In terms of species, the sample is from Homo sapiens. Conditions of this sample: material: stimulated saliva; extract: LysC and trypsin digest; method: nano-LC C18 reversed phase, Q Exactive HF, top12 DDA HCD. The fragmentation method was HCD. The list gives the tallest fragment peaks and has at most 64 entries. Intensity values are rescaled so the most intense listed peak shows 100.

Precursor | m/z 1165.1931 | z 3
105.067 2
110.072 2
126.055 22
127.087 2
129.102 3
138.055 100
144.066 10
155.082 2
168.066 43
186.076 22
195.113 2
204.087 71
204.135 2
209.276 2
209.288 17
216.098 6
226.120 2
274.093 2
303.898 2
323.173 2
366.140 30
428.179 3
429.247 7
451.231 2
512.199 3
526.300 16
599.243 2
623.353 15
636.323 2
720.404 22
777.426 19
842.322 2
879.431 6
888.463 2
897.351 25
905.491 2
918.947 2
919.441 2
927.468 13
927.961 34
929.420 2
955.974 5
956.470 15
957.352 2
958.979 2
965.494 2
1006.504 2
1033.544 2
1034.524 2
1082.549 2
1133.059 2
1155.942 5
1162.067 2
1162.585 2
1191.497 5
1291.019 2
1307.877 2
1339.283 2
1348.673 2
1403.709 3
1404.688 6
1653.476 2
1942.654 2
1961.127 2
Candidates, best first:
1. SQPSAGDGNQDDGPQQGPPQQGGQQ(+0.98)QQGPPPPQGK, 0.50
2. SQPSAGDGNQDDGPQQGPPQQGGQQQ(+0.98)QGPPPPQGK, 0.30
The site of the modification is ambiguous.
Fragment ions (top candidate):
105.067 2 n/a
110.072 2 n/a
126.055 22 n/a
127.087 2 n/a
129.102 3 y1-18
138.055 100 n/a
144.066 10 n/a
155.082 2 n/a
168.066 43 n/a
186.076 22 n/a
195.113 2 n/a
204.087 71 n/a
204.135 2 y2
209.276 2 n/a
209.288 17 n/a
216.098 6 b2
226.120 2 n/a
274.093 2 n/a
303.898 2 n/a
323.173 2 int PPQ
366.140 30 n/a
428.179 3 int PSAGD
429.247 7 y4
451.231 2 int PPQQ
512.199 3 n/a
526.300 16 y5
599.243 2 n/a
623.353 15 y6
636.323 2 n/a
720.404 22 y7
777.426 19 y8
842.322 2 n/a
879.431 6 y17^2+
888.463 2 y9-17
897.351 25 n/a
905.491 2 y9
918.947 2 n/a
919.441 2 y18-17^2+
927.468 13 n/a
927.961 34 y18^2+
929.420 2 n/a
955.974 5 n/a
956.470 15 y19^2+
957.352 2 n/a
958.979 2 n/a
965.494 2 n/a
1006.504 2 n/a
1033.544 2 y10
1034.524 2 n/a
1082.549 2 n/a
1133.059 2 y22^2+
1155.942 5 n/a
1162.067 2 n/a
1162.585 2 y11
1191.497 5 n/a
1291.019 2 n/a
1307.877 2 n/a
1339.283 2 n/a
1348.673 2 n/a
1403.709 3 n/a
1404.688 6 y14
1653.476 2 n/a
1942.654 2 n/a
1961.127 2 n/a